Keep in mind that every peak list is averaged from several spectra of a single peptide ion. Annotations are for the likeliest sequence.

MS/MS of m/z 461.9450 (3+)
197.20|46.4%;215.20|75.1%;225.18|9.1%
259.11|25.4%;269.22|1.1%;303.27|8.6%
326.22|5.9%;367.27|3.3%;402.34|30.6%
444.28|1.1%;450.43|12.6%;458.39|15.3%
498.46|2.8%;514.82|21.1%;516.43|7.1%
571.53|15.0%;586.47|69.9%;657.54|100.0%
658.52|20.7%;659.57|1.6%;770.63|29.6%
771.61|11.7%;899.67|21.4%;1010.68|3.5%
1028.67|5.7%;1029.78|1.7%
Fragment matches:
| m/z | ion |
|---|---|
| 303.27 | y2 |
| 402.34 | y3 |
| 586.47 | y5 |
| 657.54 | y6 |
| 770.63 | y7 |
| 899.67 | y8 |
| 450.43 | y8^2+ |
| 1028.67 | y9 |
| 514.82 | y9^2+ |
| 571.53 | y10^2+ |
| 498.46 | y4-17 |
| 1010.68 | y9-18 |
| 225.18 | b2-18 |
| 215.20 | a2 |
| 658.52 | y6 iso1 |
| 771.61 | y7 iso1 |
| 1029.78 | y9 iso1 |
Best hit: ELLEEIAAIVRK
ID confidence: 99%
Other possibilities: none
Modifications: none
Intensity explained: 80%
Backbone bonds with an ion: 8 of 11
Residues the ladder does not order: E1-L2, A8-I9, R11-K12

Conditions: Organism of origin: Zea mays. Fragmentation used: HCD. MS2 resolution: low (0.5 m/z tolerance).